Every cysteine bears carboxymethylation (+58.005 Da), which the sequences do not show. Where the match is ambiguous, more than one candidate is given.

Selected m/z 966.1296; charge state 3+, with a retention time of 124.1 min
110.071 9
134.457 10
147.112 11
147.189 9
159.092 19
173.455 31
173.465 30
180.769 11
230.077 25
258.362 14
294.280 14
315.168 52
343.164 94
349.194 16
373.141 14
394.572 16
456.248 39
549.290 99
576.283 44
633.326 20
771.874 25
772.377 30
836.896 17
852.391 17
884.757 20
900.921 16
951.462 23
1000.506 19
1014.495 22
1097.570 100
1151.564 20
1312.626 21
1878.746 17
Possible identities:
- [Formyl]-SNILWDKEHIYDEQPPNVEEWVK, long shot
Measured neutral mass: 2895.367 Da
What each peak is:
110.071 9 Imm-H
134.457 10 n/a
147.112 11 y1
147.189 9 n/a
159.092 19 Imm-W
173.455 31 n/a
173.465 30 n/a
180.769 11 n/a
230.077 25 b2
258.362 14 n/a
294.280 14 n/a
315.168 52 a3
343.164 94 b3
349.194 16 n/a
373.141 14 n/a
394.572 16 n/a
456.248 39 b4
549.290 99 y9^2
576.283 44 b9^2
633.326 20 n/a
771.874 25 b12^2
772.377 30 b12^2 13C
836.896 17 n/a
852.391 17 n/a
884.757 20 n/a
900.921 16 n/a
951.462 23 n/a
1000.506 19 y8
1014.495 22 b8
1097.570 100 y9
1151.564 20 b9
1312.626 21 n/a
1878.746 17 n/a

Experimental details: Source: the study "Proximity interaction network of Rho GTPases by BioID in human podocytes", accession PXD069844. In terms of species, the sample is from Homo sapiens. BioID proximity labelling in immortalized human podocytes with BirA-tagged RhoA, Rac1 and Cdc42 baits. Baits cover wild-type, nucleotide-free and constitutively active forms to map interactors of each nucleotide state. Sample conditions: material: immortalized podocytes, streptavidin pulldown; treatment: BioID bait Rac1; genotype: wild type. Protease for the digest: trypsin. Acquired on Orbitrap Fusion.